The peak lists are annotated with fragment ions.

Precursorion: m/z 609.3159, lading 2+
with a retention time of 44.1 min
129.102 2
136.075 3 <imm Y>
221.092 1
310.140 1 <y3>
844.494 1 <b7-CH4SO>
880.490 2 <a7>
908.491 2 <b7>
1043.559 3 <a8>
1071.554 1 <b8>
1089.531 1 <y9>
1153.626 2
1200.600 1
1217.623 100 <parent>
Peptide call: KM(ox)LDKYIYGA 90%
Chemical formula: C56H88N12O16S | Explained intensity: 94% | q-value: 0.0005 | Source protein: Ras-related protein Rab-28 (RAB28, P51157)

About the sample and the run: Taxon: Homo sapiens. Sample preparation did not include digestion with a protease. Data acquired on Orbitrap Fusion.